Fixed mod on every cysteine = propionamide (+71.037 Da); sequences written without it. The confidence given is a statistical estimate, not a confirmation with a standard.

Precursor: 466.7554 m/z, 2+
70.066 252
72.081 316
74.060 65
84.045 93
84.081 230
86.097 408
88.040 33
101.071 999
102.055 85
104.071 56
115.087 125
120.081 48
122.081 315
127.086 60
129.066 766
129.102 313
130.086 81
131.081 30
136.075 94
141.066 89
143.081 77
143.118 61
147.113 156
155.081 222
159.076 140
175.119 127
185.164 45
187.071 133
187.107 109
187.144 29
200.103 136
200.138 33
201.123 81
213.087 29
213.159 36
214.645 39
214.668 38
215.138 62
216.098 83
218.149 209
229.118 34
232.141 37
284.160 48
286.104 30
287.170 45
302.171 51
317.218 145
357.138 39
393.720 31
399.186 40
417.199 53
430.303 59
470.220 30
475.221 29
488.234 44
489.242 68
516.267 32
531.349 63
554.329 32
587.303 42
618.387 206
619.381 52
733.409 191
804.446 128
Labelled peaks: a2 at 101.071, b2 at 129.066, immonium L/I at 86.097, immonium V at 72.081, y1-H2O at 129.102, immonium K-NH3 at 84.081, y2 at 218.149, y6 at 618.387, y7 at 733.409, y1 at 147.113, y3 at 317.218, int AD-CO at 159.076, b3 at 200.103, int AD at 187.071, y8 at 804.446, int AA-CO at 115.087, y1-NH3 at 130.086, y2-NH3 at 201.123, int AA at 143.081, immonium T at 74.060, y5 at 531.349, int TL at 215.138, y4 at 430.303, int DSTL at 417.199, int STL at 302.171, int STL-H2O at 284.160, int LV-CO at 185.164, int LV at 213.159, y2-H2O at 200.138, immonium D at 88.040, y8-H2O(2+) at 393.720, int TL-CO at 187.144
Peptide: GAADSTLVAK, probability 99%
Chemical formula: C39H69N11O15; Calculated mass: 931.4975 Da; Error: -1.3 ppm; Share of listed intensity explained: 70%; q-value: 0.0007

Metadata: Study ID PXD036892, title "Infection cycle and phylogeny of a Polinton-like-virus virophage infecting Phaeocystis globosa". Sample conditions: method: Q Exactive HF. Enzyme used for proteolysis: trypsin. Method used for fragmentation: HCD.